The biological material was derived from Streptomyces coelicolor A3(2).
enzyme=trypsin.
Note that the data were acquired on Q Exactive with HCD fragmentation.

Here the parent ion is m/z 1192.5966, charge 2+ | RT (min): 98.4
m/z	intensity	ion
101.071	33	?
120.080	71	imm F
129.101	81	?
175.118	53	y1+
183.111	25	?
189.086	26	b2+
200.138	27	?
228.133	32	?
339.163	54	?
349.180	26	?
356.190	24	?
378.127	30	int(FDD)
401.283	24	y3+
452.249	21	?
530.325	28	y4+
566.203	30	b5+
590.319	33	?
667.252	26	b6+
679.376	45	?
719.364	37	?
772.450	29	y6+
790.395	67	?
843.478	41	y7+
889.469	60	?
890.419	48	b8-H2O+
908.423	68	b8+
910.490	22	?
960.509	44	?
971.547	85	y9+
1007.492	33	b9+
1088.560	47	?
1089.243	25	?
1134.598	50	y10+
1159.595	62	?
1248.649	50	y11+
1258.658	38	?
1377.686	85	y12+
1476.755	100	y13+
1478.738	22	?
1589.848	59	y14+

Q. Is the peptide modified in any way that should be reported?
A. The answer is no.

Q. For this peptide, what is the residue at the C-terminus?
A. Residue: arginine (R).

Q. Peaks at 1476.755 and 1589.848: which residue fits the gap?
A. Difference 113.093, in line with leucine or isoleucine (L/I) (residue mass 113.084).

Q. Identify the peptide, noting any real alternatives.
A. TSFDDTKLVENYGAALEEILR
Posterior probability: 0.99

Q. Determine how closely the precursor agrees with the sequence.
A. Error -5.1 ppm vs. calculated m/z 1192.6026.